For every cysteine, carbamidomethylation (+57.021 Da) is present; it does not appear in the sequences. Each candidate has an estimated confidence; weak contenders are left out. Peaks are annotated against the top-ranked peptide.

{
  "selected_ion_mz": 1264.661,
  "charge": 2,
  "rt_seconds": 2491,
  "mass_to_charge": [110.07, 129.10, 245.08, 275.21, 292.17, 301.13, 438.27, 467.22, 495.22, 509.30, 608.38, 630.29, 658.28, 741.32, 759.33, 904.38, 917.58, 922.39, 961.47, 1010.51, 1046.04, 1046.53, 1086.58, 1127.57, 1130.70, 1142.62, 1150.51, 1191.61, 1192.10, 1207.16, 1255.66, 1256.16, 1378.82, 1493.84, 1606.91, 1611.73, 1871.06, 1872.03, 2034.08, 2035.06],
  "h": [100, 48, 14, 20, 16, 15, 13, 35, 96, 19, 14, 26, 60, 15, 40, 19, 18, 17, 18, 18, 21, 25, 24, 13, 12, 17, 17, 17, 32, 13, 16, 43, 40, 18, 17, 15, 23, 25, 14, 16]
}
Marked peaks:
| m/z | ion |
|---|---|
| 275.21 | y2 +KK |
| 438.27 | y3 +Y |
| 509.30 | y4 +A |
| 608.38 | y5 +V |
| 917.58 | y8 +PVI |
| 1130.70 | y10 +GR |
| 1378.82 | y12 +TF |
| 1493.84 | y13 +D |
| 1606.91 | y14 +L |
| 1871.06 | y16 +TY |
| 2034.08 | y17 +Y |
| 1142.62 | y19^2 +LH |
| 1207.16 | y20^2 +E |
| 245.08 | b2 +DE |
| 495.22 | b4 +LH |
| 658.28 | b5 +Y |
| 759.33 | b6 +T |
| 922.39 | b7 +Y |
| 1150.51 | b9 +LD |
| 1611.73 | b13 |
| 1010.51 | b17^2 |
| 1046.04 | b18^2 +A |
| 1127.57 | b19^2 +Y |
| 1191.61 | b20^2 +K |
| 129.10 | y1-18 |
| 741.32 | b6-18 |
| 904.38 | b7-18 |
| 467.22 | a4 |
| 630.29 | a5 |
| 1255.66 | precursor-18^2 |
| 1256.16 | precursor-17^2 |
| 292.17 | internal YK |
| 301.13 | internal HY |
| 110.07 | imm(H) |
Proposed peptide: DELHYTYLDTFGRPVIVAYKK (confident)
Modifications: none
Explained intensity: 87%
Bonds covered: 15 of 20

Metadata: The sample was prepared from Homo sapiens. Recorded for this sample: run type: fraction series; strain: HCCLM3; material: cells; health: hepatocellular carcinoma; method: Q Exactive, data-dependent LC-MS/MS. The fragments were produced by HCD.